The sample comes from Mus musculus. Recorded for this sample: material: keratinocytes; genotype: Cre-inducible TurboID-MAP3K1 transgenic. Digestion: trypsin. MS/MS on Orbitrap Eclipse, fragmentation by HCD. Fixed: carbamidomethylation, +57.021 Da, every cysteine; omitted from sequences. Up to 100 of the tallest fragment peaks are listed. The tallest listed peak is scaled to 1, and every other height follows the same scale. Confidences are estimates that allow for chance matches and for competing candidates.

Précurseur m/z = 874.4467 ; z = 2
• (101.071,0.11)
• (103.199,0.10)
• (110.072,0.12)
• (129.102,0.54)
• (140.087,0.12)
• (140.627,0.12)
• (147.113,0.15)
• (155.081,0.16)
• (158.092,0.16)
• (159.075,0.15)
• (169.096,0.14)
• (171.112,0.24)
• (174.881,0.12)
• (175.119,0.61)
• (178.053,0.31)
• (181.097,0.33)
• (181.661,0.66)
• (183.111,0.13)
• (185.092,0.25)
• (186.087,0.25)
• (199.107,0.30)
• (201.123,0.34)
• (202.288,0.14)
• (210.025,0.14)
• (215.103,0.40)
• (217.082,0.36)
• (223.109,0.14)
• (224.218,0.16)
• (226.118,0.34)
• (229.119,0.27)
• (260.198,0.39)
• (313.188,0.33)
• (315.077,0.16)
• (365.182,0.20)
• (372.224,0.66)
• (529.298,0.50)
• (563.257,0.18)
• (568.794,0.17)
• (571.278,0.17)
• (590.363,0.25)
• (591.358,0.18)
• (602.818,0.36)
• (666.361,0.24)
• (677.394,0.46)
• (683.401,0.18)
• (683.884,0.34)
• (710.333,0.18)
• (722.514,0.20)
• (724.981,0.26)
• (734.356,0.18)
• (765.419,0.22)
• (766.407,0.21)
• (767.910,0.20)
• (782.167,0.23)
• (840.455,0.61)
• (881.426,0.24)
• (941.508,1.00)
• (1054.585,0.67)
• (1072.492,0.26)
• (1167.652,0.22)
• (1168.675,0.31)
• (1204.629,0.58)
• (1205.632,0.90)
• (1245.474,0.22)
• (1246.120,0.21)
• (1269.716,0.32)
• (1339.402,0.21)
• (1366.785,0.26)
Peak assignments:
147.113 y1+
260.198 y2+
529.298 y5+
666.361 y6+
765.419 y7+
1204.629 y11+
602.818 y11++
215.103 b2+
129.102 y1-H2O+
101.071 imm Q
110.072 imm H
Hits:
1. VDIDTPQVDVHGPDLK (0.90)
Mods: none | Monoisotopic mass: 1746.8788 Da | Precursor error: +0.0 ppm | Intensity explained: 18% | Bonds covered: 7 of 15 | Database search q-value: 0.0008 | Protein match: AHNAK nucleoprotein (Ahnak, E9Q616) | Taxon: Mus musculus | Measured neutral mass: 1746.879 Da | Residues the ladder does not order: V1-D2, I3-T5, P6-D9, G12-D14